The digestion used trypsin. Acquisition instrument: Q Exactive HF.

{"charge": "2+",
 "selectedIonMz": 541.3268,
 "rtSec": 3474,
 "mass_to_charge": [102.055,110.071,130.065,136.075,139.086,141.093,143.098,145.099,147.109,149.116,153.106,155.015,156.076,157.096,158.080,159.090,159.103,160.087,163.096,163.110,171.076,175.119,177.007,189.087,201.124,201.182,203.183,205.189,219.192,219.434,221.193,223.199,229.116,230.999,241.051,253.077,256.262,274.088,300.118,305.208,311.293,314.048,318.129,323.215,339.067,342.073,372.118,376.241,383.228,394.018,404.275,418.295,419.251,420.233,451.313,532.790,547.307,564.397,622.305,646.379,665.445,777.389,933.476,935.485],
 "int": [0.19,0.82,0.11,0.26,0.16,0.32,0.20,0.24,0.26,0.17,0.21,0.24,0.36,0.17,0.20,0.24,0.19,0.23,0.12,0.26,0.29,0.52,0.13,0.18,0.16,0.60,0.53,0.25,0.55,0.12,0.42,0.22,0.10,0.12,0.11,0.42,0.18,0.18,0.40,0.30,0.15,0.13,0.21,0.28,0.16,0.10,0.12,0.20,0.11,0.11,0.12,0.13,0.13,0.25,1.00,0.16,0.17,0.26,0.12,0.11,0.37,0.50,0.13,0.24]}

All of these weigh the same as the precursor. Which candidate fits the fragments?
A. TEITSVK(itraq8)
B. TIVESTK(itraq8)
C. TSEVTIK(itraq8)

Answer: C

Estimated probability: 98%
Fragment matches:
y(1)	451.313
y(2)	564.397
y(3)	665.445
b(2)	189.087
b(3)	318.129
b(2)-H2O	171.076
b(3)-H2O	300.118
E immonium	102.055
cleaved tag	305.208